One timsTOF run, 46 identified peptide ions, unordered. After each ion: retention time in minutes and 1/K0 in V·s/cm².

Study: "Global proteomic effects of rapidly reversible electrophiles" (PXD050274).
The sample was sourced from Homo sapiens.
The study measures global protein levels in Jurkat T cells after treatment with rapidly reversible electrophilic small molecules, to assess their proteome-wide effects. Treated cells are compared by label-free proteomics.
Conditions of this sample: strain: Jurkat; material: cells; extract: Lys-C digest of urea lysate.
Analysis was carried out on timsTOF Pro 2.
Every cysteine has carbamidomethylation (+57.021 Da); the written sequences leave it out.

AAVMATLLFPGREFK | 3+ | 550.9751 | 40.0 min | 0.888
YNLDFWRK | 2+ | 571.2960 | 32.8 min | 0.901
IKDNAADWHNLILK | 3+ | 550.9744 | 31.3 min | 0.833
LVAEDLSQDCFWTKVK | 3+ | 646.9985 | 36.0 min | 0.908
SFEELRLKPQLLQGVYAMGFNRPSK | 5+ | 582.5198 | 39.7 min | 0.915
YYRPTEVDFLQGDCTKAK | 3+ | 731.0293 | 28.7 min | 0.997
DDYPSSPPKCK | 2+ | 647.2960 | 16.3 min | 0.910
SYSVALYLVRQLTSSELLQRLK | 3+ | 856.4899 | 49.7 min | 1.097
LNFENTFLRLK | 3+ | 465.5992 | 38.0 min | 0.755
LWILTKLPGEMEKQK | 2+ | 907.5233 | 36.1 min | 1.158
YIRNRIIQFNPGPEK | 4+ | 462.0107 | 25.9 min | 0.803
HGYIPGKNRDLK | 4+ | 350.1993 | 14.7 min | 0.710
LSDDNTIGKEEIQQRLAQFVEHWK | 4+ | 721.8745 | 41.7 min | 0.923
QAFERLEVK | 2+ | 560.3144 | 23.3 min | 0.893
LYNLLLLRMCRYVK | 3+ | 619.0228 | 37.8 min | 0.880
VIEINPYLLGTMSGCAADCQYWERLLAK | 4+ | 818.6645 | 49.8 min | 1.035
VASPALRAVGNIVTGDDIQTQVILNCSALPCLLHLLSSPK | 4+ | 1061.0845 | 54.3 min | 1.227
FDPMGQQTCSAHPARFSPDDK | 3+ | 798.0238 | 24.8 min | 0.930
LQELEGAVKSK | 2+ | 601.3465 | 19.9 min | 0.957
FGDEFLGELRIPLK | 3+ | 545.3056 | 43.3 min | 0.841
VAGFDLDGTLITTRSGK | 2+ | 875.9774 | 35.0 min | 1.159
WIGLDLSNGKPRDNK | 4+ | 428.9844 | 28.7 min | 0.773
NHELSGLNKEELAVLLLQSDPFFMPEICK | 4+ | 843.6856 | 50.0 min | 1.067
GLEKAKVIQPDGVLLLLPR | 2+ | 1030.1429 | 42.5 min | 1.223
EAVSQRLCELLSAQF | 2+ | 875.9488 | 46.1 min | 1.088
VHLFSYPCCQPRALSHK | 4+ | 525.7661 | 25.5 min | 0.803
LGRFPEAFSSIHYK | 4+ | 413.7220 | 30.5 min | 0.762
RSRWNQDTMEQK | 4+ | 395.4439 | 15.7 min | 0.711
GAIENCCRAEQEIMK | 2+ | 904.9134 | 24.2 min | 1.127
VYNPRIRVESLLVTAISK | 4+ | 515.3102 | 37.4 min | 0.806
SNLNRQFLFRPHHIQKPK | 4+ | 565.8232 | 21.0 min | 0.873
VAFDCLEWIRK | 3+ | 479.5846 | 36.4 min | 0.750
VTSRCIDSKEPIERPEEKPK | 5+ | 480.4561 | 16.7 min | 0.799
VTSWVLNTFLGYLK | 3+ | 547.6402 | 53.9 min | 0.807
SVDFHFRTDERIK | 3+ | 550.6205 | 25.1 min | 0.818
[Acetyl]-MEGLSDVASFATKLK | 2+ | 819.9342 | 47.0 min | 1.150
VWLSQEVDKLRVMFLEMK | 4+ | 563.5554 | 49.5 min | 0.848
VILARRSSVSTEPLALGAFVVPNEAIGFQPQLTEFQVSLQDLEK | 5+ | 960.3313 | 51.4 min | 1.183
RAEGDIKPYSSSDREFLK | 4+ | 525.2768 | 22.8 min | 0.851
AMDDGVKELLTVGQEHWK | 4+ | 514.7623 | 38.7 min | 0.826
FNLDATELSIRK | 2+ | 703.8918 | 31.9 min | 1.025
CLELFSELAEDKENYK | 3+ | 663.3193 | 37.8 min | 0.927
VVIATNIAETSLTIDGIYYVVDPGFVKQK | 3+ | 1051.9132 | 49.5 min | 1.231
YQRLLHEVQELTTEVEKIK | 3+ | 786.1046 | 39.3 min | 1.019
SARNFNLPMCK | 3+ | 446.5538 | 25.9 min | 0.735
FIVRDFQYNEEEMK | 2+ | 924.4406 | 31.1 min | 1.142